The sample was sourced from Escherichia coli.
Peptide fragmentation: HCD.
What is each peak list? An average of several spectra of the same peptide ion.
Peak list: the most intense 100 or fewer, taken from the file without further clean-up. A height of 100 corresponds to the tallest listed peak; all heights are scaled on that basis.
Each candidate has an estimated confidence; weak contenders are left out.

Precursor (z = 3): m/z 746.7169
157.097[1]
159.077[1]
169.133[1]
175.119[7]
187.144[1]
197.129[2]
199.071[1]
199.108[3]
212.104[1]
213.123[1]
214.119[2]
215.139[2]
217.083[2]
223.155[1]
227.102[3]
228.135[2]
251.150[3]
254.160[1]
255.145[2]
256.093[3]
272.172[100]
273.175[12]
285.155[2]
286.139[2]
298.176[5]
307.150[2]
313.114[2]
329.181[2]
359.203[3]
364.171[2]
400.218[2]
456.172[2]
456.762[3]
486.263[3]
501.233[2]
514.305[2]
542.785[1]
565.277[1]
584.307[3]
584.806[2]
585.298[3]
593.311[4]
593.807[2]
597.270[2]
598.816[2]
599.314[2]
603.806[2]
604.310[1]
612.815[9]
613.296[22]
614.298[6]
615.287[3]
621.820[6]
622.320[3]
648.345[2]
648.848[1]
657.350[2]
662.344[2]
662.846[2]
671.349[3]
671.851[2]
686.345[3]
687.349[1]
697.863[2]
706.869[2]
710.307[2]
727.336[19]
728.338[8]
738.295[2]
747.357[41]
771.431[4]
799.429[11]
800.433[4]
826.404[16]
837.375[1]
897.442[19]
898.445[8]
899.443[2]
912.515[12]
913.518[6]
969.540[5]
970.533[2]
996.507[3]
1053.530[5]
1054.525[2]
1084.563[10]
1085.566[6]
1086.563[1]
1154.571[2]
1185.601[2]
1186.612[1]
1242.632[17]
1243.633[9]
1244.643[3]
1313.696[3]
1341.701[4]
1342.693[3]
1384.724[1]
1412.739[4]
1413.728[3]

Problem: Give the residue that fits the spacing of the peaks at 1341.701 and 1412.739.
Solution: Difference 71.038, in line with alanine (A) (residue mass 71.037).

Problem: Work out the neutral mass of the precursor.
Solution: In daltons, 2237.129, from (m/z − 1.00728) × 3.

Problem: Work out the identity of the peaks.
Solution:
* 175.119 = y1 +R
* 272.172 = y2 +P
* 613.296 = y5 +PED
* 307.150 = y5^2
* 727.336 = y6 +N
* 364.171 = y6^2
* 826.404 = y7 +V
* 897.442 = y8 +A
* 996.507 = y9 +V
* 1053.530 = y10 +G
* 1154.571 = y11 +T
* 359.203 = b3 +TTR
* 585.298 = b5 +PE
* 686.345 = b6 +T
* 799.429 = b7 +L
* 400.218 = b7^2
* 912.515 = b8 +L
* 456.762 = b8^2
* 969.540 = b9 +G
* 1084.563 = b10 +D
* 542.785 = b10^2
* 1185.601 = b11 +T
* 593.311 = b11^2
* 1242.632 = b12 +G
* 621.820 = b12^2
* 1341.701 = b13 +V
* 671.349 = b13^2
* 1412.739 = b14 +A
* 706.869 = b14^2
* 254.160 = y2-H2O
* 255.145 = y2-NH3
* 710.307 = y6-NH3
* 584.307 = b11-H2O^2
* 612.815 = b12-H2O^2
* 662.344 = b13-H2O^2
* 697.863 = b14-H2O^2
* 771.431 = a7
* 1313.696 = a13
* 1384.724 = a14
* 157.097 = internal GV
* 159.077 = internal TG
* 187.144 = internal TL-CO
* 197.129 = internal TL-H2O
* 199.071 = internal DT-H2O
* 199.108 = internal PE-CO
* 212.104 = internal NP
* 214.119 = internal VN
* 215.139 = internal TL
* 217.083 = internal DT
* 227.102 = internal PE
* 228.135 = internal GVA
* 285.155 = internal AVN
* 286.139 = internal LGD
* 329.181 = internal TGVA
* 456.172 = internal NPED
* 273.175 = y2+i
* 584.806 = b11-H2O^2+i
* 593.807 = b11^2+i
* 614.298 = y5+i
* 622.320 = b12^2+i
* 662.846 = b13-H2O^2+i
* 671.851 = b13^2+i
* 687.349 = b6+i
* 728.338 = y6+i
* 800.433 = b7+i
* 898.445 = y8+i
* 899.443 = y8+2i
* 913.518 = b8+i
* 970.533 = b9+i
* 1054.525 = y10+i
* 1085.566 = b10+i
* 1086.563 = b10+2i
* 1186.612 = b11+i
* 1243.633 = b12+i
* 1244.643 = b12+2i
* 1342.693 = b13+i
* 1413.728 = b14+i

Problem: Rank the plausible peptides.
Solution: TTRPETLLGDTGVAVNPEDPR - 0.99

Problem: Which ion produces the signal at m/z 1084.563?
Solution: That peak, m/z 1084.563, is b10: the first 10 residues (TTRPETLLGD), charge 1+.

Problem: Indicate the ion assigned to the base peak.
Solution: That peak, m/z 272.172, is y2: the last 2 residues (PR), charge 1+.

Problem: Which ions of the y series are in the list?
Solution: y1, y2, y5, y6, y7, y8, y9, y10 and y11.